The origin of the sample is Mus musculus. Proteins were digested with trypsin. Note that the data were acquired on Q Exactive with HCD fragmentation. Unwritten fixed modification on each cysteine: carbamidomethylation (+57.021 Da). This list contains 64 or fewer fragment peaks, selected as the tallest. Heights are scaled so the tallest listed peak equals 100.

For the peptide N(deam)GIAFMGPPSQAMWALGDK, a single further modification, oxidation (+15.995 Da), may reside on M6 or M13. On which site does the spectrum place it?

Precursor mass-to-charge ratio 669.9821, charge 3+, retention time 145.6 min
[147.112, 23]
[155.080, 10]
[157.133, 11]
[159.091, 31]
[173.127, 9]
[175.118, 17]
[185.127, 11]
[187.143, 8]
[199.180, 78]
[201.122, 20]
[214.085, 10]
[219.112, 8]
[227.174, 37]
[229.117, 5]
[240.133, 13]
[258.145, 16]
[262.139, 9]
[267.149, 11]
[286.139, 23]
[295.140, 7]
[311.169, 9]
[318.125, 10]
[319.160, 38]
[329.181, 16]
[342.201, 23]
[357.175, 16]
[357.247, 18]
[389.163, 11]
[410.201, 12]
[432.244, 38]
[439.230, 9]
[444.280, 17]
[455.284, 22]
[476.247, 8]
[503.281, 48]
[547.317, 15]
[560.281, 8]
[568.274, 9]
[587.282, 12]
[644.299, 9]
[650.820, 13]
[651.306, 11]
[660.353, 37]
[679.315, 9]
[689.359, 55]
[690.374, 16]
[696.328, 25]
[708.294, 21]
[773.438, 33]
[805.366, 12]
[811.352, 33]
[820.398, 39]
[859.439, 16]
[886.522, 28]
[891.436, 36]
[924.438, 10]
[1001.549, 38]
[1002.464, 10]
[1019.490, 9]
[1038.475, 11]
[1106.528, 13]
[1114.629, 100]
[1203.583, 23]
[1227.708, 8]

The site turns out to be M6: N(deam)GIAFM(ox)GPPSQAMWALGDK. When tested against y7 at 820.398, y8 at 891.436 and y11 at 1203.583, the placement at M6 holds and the placement at M13 does not.

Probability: 95%
Fragment assignments:
  147.112 y1
  262.139 y2
  319.160 y3
  432.244 y4
  503.281 y5
  689.359 y6
  820.398 y7
  891.436 y8
  1019.490 y9
  1106.528 y10
  1203.583 y11
  650.820 y12^2
  286.139 b3
  357.175 b4
  708.294 b7
  1002.464 y9-NH3
  587.282 b6-CH4SO
  644.299 b7-CH4SO
  258.145 a3
  329.181 a4
  389.163 int(AMW)
  410.201 int(PPSQ)
  159.091 immonium W